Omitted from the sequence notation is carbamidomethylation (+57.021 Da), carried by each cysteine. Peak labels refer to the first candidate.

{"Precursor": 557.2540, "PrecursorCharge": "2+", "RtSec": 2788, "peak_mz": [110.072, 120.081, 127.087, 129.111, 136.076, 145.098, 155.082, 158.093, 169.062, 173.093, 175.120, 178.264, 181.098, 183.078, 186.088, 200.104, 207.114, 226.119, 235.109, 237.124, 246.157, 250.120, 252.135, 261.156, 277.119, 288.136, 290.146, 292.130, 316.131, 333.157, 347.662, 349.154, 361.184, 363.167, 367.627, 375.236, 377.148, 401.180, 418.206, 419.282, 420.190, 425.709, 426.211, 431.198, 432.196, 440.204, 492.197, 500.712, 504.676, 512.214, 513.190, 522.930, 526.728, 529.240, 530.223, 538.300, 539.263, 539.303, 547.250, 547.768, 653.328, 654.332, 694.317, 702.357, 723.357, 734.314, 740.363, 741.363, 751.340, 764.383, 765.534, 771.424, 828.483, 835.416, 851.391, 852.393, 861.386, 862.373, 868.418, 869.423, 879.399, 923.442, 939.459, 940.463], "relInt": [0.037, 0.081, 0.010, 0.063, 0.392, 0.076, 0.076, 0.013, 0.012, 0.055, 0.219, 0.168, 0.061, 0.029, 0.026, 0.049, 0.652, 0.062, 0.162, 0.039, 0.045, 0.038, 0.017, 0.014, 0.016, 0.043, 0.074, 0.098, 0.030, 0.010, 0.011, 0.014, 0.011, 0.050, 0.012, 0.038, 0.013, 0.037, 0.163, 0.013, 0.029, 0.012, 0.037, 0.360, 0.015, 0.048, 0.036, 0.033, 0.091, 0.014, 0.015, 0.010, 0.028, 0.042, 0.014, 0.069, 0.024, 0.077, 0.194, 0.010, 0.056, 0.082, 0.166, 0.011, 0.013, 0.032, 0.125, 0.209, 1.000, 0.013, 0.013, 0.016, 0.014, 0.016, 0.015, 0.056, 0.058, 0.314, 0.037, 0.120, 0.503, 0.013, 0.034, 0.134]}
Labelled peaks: 751.340 -> y6, 207.114 -> a2, 879.399 -> y7, 136.076 -> imm. Y, 431.198 -> y7-H2O^2, 862.373 -> y7-NH3, 175.120 -> y1, 547.250 -> y4, 694.317 -> y5, 418.206 -> y3, 235.109 -> b2, 292.130 -> int YQ, 120.081 -> imm. F, 290.146 -> y2, 861.386 -> y7-H2O, 363.167 -> b3, 440.204 -> y7^2, 529.240 -> y4-H2O, 401.180 -> y3-NH3, 734.314 -> y6-NH3, 420.190 -> b4, 186.088 -> int QG, 277.119 -> int FE, 530.223 -> y4-NH3, 349.154 -> int YQG, 158.093 -> y1-NH3, 347.662 -> y5^2, 333.157 -> int QGF
Peptide call: AYQGFEQDR, probability 99%
Modifications: none
Precursor error: +4.3 ppm
Share of listed intensity explained: 66%
Bond coverage: 7 of 8
Protein match: Choline kinase protein (RHE_CH00087, Q2KE23)
Species: Rhizobium etli
Stretches of unproven order: A1-Y2

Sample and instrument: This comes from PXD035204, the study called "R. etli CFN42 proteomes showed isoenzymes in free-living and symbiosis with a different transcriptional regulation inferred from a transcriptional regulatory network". The sample is from Rhizobium etli CFN 42. The sample: strain: CFN42; material: bacteroids from root nodules; setting: symbiosis with Phaseolus vulgaris; time: 18 days post-inoculation. Peptides were generated by digestion with trypsin. Peptides were fragmented with HCD and the spectra were recorded on LTQ.